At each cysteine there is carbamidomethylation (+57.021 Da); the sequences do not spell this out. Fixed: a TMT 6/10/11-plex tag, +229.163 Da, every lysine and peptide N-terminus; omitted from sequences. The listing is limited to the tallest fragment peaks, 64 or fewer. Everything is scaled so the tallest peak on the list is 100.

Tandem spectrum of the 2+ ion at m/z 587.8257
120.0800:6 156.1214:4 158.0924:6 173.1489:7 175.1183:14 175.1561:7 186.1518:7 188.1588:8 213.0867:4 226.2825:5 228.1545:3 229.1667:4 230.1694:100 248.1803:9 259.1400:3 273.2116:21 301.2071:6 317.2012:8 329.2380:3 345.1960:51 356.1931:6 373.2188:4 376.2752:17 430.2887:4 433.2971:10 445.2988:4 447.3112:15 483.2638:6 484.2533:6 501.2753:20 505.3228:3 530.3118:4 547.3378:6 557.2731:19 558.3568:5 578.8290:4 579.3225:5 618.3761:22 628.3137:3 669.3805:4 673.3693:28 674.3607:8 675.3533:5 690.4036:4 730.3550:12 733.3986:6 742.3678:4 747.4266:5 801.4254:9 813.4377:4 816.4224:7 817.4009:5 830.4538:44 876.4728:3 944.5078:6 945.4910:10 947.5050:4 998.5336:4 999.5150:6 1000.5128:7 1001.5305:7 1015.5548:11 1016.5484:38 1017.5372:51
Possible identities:
  DPDANGK [99%]
Formula: C44[13C]8H85N11[15N]2O17
Mass error: -2.3 ppm
Matched intensity: 40%
Bond coverage: 6 of 6
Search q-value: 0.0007
Species: Homo sapiens
Measured neutral mass: 1173.637 Da
Order not shown by the fragments: none
Peak identities:
- y1 +K, 376.28
- y2 +G, 433.30
- y3 +N, 547.34
- y4 +A, 618.38
- y5 +D, 733.40
- y6 +P, 830.45
- b1 +D, 345.20
- b3 +PD, 557.27
- b4 +A, 628.31
- y3-NH3, 530.31
- y6-NH3, 813.44
- a1, 317.20
- intact tag, 230.17

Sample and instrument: The sample material stems from Homo sapiens. Conditions of this sample: strain: SaOS-2; material: osteosarcoma cells; tmt mix: MST4 overexpression and empty vector control, three replicates each. Protease used: trypsin. Run on Orbitrap Fusion, fragmented with HCD.